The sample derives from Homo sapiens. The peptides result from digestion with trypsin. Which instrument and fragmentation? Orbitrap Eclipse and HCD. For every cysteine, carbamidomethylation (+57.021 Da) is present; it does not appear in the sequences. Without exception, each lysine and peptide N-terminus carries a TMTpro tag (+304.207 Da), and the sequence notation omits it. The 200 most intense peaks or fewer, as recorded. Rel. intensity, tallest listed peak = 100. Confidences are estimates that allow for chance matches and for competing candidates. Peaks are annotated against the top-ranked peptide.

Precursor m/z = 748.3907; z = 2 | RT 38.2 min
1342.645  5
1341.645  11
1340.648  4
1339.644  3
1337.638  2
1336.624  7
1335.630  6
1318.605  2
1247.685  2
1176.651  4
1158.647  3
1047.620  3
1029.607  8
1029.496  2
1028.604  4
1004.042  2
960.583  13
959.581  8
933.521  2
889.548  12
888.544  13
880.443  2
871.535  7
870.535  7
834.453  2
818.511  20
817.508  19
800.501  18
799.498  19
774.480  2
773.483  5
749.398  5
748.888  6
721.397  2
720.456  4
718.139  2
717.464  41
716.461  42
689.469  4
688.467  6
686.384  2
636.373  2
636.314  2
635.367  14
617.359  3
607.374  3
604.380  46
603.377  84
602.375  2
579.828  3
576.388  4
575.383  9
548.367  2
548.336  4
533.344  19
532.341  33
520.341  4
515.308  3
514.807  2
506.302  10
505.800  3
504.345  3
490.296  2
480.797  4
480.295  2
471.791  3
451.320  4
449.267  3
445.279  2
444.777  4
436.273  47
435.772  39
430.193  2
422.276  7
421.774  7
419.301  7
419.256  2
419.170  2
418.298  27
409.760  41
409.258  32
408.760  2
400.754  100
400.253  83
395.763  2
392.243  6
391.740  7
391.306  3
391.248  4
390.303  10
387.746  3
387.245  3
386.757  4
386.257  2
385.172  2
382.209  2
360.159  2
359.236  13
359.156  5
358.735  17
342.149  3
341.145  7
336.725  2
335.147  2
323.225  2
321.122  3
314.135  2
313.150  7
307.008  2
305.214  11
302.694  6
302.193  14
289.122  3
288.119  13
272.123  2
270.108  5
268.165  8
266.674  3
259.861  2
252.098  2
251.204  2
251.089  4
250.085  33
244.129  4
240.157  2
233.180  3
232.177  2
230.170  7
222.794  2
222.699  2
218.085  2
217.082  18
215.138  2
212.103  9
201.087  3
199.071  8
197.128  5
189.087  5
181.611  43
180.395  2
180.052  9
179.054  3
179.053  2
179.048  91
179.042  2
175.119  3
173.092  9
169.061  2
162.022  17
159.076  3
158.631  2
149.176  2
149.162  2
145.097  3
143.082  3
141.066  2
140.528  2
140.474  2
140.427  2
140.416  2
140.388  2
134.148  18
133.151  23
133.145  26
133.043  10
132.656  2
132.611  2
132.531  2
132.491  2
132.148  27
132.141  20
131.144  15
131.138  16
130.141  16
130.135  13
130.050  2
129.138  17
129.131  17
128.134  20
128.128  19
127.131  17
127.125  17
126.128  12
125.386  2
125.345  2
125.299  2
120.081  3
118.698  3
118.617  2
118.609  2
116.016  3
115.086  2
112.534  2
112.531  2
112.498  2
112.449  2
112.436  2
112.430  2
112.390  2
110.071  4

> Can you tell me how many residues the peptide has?
Its length is 12 residues.

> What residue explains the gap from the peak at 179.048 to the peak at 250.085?
With a residue mass of 71.037, alanine (A) matches the gap of 71.037.

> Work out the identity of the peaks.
[(126.128, "tag reporter"), (127.125, "tag reporter"), (127.131, "tag reporter"), (128.128, "tag reporter"), (128.134, "tag reporter"), (129.131, "tag reporter"), (129.138, "tag reporter"), (130.135, "tag reporter"), (130.141, "tag reporter"), (131.138, "tag reporter"), (131.144, "tag reporter"), (132.141, "tag reporter"), (132.148, "tag reporter"), (133.043, "imm. C(cam)"), (133.145, "tag reporter"), (133.151, "tag reporter"), (134.148, "tag reporter"), (179.048, "y1"), (180.052, "y1 13C"), (244.129, "internal TAA"), (250.085, "y2"), (251.089, "y2 13C"), (270.108, "internal ASE-H2O"), (272.123, "internal EAA"), (288.119, "internal ASE"), (289.122, "internal ASE 13C"), (305.214, "intact tag"), (321.122, "y3"), (359.156, "internal AASE"), (360.159, "internal AASE 13C"), (390.303, "a1"), (391.306, "a1 13C"), (418.298, "b1"), (419.301, "b1 13C"), (504.345, "a2"), (515.308, "b2-NH3"), (532.341, "b2"), (533.344, "b2 13C"), (575.383, "a3"), (576.388, "a3 13C"), (603.377, "b3"), (604.380, "b3 13C"), (688.467, "a4"), (689.469, "a4 13C"), (716.461, "b4"), (799.498, "b5-H2O"), (800.501, "b5-H2O 13C"), (817.508, "b5"), (818.511, "b5 13C"), (870.535, "b6-H2O"), (871.535, "b6-H2O 13C"), (888.544, "b6"), (889.548, "b6 13C"), (959.581, "b7"), (1028.604, "b8-H2O")]

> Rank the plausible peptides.
INALTAASEAAC (99%)

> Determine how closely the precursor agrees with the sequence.
Theoretical m/z 748.3909; mass error -0.3 ppm.